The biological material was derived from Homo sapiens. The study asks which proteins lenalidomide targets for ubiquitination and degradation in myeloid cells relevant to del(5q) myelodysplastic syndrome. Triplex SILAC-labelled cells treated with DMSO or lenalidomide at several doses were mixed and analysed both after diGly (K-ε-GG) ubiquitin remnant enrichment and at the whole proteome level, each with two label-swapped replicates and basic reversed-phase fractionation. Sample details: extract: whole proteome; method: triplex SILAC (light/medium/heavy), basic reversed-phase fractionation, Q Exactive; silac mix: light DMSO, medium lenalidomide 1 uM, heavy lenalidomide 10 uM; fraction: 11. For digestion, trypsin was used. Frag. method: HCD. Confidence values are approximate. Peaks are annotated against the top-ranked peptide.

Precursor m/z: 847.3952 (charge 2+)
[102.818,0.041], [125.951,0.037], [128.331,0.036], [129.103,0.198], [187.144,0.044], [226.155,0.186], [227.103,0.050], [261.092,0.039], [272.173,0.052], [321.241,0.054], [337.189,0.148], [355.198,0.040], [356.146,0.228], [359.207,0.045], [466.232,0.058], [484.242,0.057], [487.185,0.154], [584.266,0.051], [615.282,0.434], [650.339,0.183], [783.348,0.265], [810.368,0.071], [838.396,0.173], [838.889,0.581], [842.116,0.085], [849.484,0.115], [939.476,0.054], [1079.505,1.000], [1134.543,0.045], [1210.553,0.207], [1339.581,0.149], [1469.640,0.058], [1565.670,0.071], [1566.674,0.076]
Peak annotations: 272.173 -> y2, 359.207 -> y3, 650.339 -> y6, 810.368 -> y7, 1079.505 -> y10, 1210.553 -> y11, 1339.581 -> y12, 783.348 -> y14++, 226.155 -> b2, 355.198 -> b3, 484.242 -> b4, 615.282 -> b5, 337.189 -> b3-H2O, 466.232 -> b4-H2O, 838.396 -> prec-H2O++, 838.889 -> prec-NH3++, 227.103 -> internal PE, 261.092 -> internal EM, 356.146 -> internal PEE, 487.185 -> internal PEEM
Match: KPEEMPTAC(cam)PGHSPR, probability 99%
Elemental formula: C70H112N22O23S2 | Calculated monoisotopic mass: 1692.7712 Da | Cleavages seen: 9 of 14 | Residues whose order the peaks leave open: P6-A8, P10-H12, P14-R15